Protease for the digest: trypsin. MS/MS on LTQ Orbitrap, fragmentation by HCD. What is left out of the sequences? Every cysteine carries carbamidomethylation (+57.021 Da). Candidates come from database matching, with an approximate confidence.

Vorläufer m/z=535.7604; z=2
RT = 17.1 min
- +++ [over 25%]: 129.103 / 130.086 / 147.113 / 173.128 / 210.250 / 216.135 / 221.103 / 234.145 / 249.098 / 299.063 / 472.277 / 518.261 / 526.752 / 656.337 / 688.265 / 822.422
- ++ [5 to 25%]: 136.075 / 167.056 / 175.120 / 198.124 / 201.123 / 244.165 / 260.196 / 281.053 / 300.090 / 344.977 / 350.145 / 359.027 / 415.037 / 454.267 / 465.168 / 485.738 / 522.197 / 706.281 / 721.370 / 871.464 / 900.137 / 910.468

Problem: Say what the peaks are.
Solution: y1-H2O+ = 129.10 | y1-NH3+ = 130.09 | y1+ = 147.11 | y2-H2O+ = 216.14 | a2+ = 221.10 | y2+ = 234.15 | b2+ = 249.10 | b3+ = 350.15 | b4+ = 465.17 | b5+ = 522.20 | parent-H2O++ = 526.75 | b7-H2O+ = 706.28 | y7+ = 721.37 | y8+ = 822.42

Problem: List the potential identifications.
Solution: [-17.0265]-QHTDGTTISK, probability 0.99

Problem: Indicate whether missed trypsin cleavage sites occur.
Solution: Zero.